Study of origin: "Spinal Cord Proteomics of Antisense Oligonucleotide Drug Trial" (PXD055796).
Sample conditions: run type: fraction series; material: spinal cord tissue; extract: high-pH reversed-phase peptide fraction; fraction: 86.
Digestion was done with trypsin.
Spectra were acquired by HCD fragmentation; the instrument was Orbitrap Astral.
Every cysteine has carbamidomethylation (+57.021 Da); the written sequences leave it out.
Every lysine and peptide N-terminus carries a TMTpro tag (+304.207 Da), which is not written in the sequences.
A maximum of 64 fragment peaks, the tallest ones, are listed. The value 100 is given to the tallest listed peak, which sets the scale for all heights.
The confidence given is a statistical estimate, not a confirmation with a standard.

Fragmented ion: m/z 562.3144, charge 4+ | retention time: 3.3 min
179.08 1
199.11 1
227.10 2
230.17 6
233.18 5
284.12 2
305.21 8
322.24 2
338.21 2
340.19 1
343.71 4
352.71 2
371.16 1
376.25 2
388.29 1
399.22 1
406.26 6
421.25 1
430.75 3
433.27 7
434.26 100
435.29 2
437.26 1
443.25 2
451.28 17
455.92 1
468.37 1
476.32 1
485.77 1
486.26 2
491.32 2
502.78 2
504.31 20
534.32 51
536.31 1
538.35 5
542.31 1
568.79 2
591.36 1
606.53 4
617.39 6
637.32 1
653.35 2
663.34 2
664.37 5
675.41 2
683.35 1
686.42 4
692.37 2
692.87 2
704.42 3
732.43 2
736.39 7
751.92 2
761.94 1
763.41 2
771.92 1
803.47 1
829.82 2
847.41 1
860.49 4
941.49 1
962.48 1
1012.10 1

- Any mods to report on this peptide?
  No reportable modification.

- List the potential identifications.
  - AGAISASGPELQGAGHSK, probability 99%

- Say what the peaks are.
  284.12	internal-GPE
305.21	whole tag
338.21	y3^2
340.19	internal-PEL
371.16	internal-SGPE
376.25	b1
430.75	y6^2
433.27	b2
443.25	y10^3
485.77	y7-18^2
486.26	y7-17^2
504.31	b3
538.35	y2
542.31	y8-18^2
617.39	b4
664.37	y10^2
675.41	y3
686.42	b5-18
692.87	y11^2
704.42	b5
732.43	y4
736.39	y12^2
771.92	y13^2
803.47	y5
860.49	y6

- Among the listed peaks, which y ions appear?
  y2, y3, y4, y5, y6, y10, y11, y12 and y13.

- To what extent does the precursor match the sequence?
  Error -1.2 ppm vs. calculated m/z 562.3151.

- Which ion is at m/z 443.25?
  You are looking at y10^3 at m/z 443.25, which corresponds to the last 10 residues (PELQGAGHSK), charge 3+.